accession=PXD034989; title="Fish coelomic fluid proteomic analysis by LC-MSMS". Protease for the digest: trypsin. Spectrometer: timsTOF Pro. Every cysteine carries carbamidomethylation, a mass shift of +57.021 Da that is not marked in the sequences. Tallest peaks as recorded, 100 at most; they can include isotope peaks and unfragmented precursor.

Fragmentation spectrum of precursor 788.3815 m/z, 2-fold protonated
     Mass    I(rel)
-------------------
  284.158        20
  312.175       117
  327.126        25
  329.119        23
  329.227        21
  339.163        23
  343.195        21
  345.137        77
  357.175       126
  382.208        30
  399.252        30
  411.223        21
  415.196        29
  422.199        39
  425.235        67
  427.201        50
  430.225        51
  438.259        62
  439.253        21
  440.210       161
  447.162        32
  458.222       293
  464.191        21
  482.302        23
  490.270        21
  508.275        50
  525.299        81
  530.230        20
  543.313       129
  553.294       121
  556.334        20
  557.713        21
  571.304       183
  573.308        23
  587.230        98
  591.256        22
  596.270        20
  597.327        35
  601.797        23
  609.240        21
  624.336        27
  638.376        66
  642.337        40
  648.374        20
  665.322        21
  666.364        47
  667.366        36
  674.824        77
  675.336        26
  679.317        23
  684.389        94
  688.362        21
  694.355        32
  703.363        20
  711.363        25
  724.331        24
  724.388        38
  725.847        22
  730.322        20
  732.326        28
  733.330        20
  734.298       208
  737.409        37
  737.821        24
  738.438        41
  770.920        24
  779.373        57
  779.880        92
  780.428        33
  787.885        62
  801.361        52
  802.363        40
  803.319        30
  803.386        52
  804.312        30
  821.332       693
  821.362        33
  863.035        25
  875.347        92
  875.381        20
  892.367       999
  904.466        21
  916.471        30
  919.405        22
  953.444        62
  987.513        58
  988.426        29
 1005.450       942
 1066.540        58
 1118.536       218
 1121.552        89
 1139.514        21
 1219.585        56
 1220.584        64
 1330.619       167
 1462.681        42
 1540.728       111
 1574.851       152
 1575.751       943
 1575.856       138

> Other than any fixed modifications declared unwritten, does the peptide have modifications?
No, none to report.

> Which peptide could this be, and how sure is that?
LDQTLLASFCDHR
Conf.: 0.99
Alternative assignments: nothing close

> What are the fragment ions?
312.175 -> y2 | 327.126 -> int DQT-18 | 339.163 -> b3-18 | 343.195 -> int QTL | 345.137 -> int DQT | 357.175 -> b3 | 427.201 -> y3 | 430.225 -> a4 | 440.210 -> b4-18 | 458.222 -> b4 | 543.313 -> a5 | 553.294 -> b5-18 | 571.304 -> b5 | 587.230 -> y4 | 665.322 -> y11-18^2 | 684.389 -> b6 | 734.298 -> y5 | 737.409 -> b7-18 | 779.373 -> prec-18^2 | 779.880 -> prec-18^2+i | 803.319 -> y6-18 | 804.312 -> y6-17 | 821.332 -> y6 | 875.347 -> y7-17 | 892.367 -> y7 | 988.426 -> y8-17 | 1005.450 -> y8 | 1118.536 -> y9 | 1219.585 -> y10 | 1220.584 -> y10+i | 1330.619 -> y11-17 | 1462.681 -> y12 | 1575.751 -> prec

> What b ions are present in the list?
b3, b4, b5 and b6.

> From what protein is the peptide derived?
Complement C1q subcomponent subunit C-like (c1qc, A0A8D0ALB3, Sander lucioperca), residues 180 to 192.